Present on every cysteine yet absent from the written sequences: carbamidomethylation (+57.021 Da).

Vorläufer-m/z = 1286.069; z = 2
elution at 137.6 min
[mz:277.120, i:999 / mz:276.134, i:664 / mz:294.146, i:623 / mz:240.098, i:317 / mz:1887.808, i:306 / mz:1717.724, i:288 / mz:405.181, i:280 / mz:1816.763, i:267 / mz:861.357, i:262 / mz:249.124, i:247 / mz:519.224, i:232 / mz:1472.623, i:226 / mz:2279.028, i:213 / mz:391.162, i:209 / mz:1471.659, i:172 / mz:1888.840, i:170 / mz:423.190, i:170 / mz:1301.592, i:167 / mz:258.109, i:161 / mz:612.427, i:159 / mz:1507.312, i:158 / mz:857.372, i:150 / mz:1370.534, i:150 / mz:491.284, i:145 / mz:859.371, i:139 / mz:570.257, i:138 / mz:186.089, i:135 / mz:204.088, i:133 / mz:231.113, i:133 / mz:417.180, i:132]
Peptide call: FTVDCTHPVEDGIMDVANFEQF [90%]
Modifications: only the fixed ones
Chemical formula: C113H163N27O38S2
Calculated mass: 2570.1094 Da
Explained intensity: 74%
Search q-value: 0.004
Residues the ladder does not order: F1-T2, V3-H7, P8-I13, M14-D15, V16-A17, Q21-F22
Explained peaks:
y2: 294.15
y3: 423.19
y4: 570.26
b2: 249.12
b7: 861.36
b13: 1471.66
b15: 1717.72
b15++: 859.37
b17: 1887.81
y2-H2O: 276.13
y2-NH3: 277.12
y3-H2O: 405.18
b2-H2O: 231.11
int AN: 186.09
int EQ-H2O: 240.10
int EQ: 258.11
int NFE: 391.16
int DGIM: 417.18
int NFEQ: 519.22

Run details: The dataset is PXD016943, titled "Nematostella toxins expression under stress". The sample originates from Nematostella vectensis. Conditions of this sample: material: whole polyps (3 females pooled); strain: North Carolina population; treatment: control (20 °C, normal conditions). The digest was prepared with trypsin. Instrument: Q Exactive, HCD.